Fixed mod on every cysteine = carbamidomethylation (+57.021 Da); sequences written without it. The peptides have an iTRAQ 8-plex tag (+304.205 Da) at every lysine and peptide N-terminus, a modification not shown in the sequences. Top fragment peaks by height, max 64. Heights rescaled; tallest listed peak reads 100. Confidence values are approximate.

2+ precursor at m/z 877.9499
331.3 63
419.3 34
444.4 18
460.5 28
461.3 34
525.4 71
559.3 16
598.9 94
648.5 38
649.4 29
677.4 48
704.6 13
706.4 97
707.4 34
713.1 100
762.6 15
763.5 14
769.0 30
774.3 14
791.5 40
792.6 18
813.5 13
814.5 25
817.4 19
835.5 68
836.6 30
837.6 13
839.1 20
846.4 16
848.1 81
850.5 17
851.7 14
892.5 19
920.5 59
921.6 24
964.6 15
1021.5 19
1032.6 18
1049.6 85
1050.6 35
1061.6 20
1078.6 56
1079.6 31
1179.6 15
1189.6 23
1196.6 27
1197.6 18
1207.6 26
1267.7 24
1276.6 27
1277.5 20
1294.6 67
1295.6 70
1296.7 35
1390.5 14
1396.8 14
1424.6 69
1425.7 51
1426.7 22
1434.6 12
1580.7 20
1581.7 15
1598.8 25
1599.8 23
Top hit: RSENEEFVEVGR - 0.99
Formula: C67[13C]7H119N22[15N]O26
Precursor error: -2.8 ppm
Intensity explained: 76%
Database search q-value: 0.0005
Observed mass: 1753.885 Da
Order not fixed by the main ion series: none
Annotation: y3 331.3 | b1 461.3 | b6^2 525.4 | y5 559.3 | b7^2 598.9 | b3 677.4 | y6 706.4 | y6 isotope 707.4 | b9^2 713.1 | b10^2 762.6 | b4 791.5 | b4 isotope 792.6 | y7-H2O 817.4 | y7 835.5 | y7 isotope 836.6 | a5 892.5 | b5 920.5 | b5 isotope 921.6 | y8 964.6 | a6 1021.5 | b6-NH3 1032.6 | b6 1049.6 | b6 isotope 1050.6 | y9-NH3 1061.6 | y9 1078.6 | y9 isotope 1079.6 | b7-NH3 1179.6 | y10-H2O 1189.6 | b7 1196.6 | b7 isotope 1197.6 | y10 1207.6 | a8 1267.7 | y11-H2O 1276.6 | y11-H2O isotope 1277.5 | y11 1294.6 | b8 1295.6 | b8 isotope 1296.7 | a9 1396.8 | b9 1424.6 | b9 isotope 1425.7 | b11 1580.7 | b11 isotope 1581.7

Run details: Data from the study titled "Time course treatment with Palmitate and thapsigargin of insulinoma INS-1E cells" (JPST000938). Organism(s): Rattus rattus. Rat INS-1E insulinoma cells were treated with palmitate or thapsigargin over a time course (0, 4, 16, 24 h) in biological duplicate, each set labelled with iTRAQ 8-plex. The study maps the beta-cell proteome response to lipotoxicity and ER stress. Conditions of this sample: material: INS-1E insulinoma cells; strain: INS-1E. The protease used was trypsin. Mass spectrometer LTQ Orbitrap Velos, fragmentation CID. Fragments were measured at unit resolution, so match them within 0.5 m/z.